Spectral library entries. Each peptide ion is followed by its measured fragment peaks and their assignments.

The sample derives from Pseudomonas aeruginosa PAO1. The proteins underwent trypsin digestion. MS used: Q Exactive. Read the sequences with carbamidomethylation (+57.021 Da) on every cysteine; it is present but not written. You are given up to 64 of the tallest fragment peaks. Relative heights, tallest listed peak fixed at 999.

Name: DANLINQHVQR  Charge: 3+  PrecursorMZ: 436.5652
155.118(74), 158.092(70) y1-NH3, 159.076(999) a2,
175.119(341) y1, 183.113(155), 185.165(292),
186.087(68) int AN, 187.071(289) b2, 187.144(59),
199.181(218) int LI-CO, 200.139(419) int NL-CO, 211.108(60),
213.160(109), 226.082(57), 227.175(32) int LI,
228.134(236) int NL, 243.108(34) int NQ, 249.098(71),
270.156(130) y4(2+), 279.170(32), 283.103(52) b3-H2O,
286.151(65) y2-NH3, 296.196(95), 301.113(139) b3,
303.177(278) y2, 325.180(113), 339.177(129),
341.218(92) int NLI, 351.167(36), 365.671(32),
367.236(50), 373.688(120), 374.181(140),
376.193(33), 380.167(76) int NQH, 382.695(123) y6-NH3(2+),
391.206(372) y6(2+), 396.691(31), 402.246(363) y3,
439.236(35) y7-NH3(2+), 447.749(204) y7(2+), 452.742(61),
453.242(69), 474.304(162), 489.276(76),
504.289(70) y8(2+), 522.276(68) y4-NH3, 539.305(472) y4,
544.286(78), 589.334(113), 647.333(60),
650.338(73) y5-NH3, 660.366(584), 667.362(252) y5,
684.343(35), 764.374(119) y6-NH3, 771.381(58),
773.458(118), 781.405(728) y6, 792.381(119),
877.456(32) y7-NH3, 894.487(184) y7, 904.477(99),
905.475(125)
Confidence: near certain, 99%

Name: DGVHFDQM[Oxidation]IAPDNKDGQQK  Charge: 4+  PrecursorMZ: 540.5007
157.133(42), 173.055(46) b2, 175.087(42),
175.119(120), 185.092(48) int PD-CO, 187.144(48),
195.077(44), 197.128(53), 199.181(41),
209.092(43), 213.087(170) int PD, 215.140(42),
225.123(43), 226.120(55), 240.134(46),
242.128(44), 242.149(339), 257.161(54) y2-H2O,
258.145(68) y2-NH3, 275.170(42) y2, 327.131(126) int PDN,
334.153(57), 340.164(41), 344.657(129),
348.678(62), 355.233(60), 382.151(47),
400.166(176) b7(2+), 409.222(205), 409.713(71),
419.179(122), 441.691(43), 442.193(53),
455.226(41) int PDNK, 460.250(249) y4, 466.726(137) y8(2+),
473.692(177) b8(2+), 475.721(49), 484.238(56),
506.742(127) y9-NH3(2+), 507.243(128) y9-NH3(2+) 13C, 509.769(226),
512.259(50), 515.251(999) y9(2+), 524.747(52),
550.770(270) y10(2+), 556.253(167) b5, 557.265(65) y5-H2O,
575.278(352) y5, 597.318(43), 611.323(53),
648.331(42), 671.274(299) b6, 682.393(174),
688.307(115), 703.374(61) y6, 724.412(180),
747.398(169), 799.331(434) b7, 817.414(146) y7,
837.495(253), 932.444(68) y8, 946.378(202) b8,
1029.498(165) y9
Confidence: near certain, 99%

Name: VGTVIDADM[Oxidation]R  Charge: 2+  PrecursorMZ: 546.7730
155.081(131), 159.077(133), 159.092(162),
173.091(175), 173.128(208), 175.119(304) y1,
186.426(137), 187.072(331), 201.125(156),
226.120(203), 232.140(266), 240.134(699) b3-H2O,
258.148(308) b3, 286.141(369), 311.208(255),
322.154(354) y2, 364.707(222), 427.606(180),
432.221(696), 503.297(224), 508.220(240) y4,
559.245(590) y5-CH4SO, 623.247(310) y5, 672.329(633) y6-CH4SO,
675.307(999), 728.405(269), 736.332(628) y6,
806.343(365)
Confidence: near certain, 99%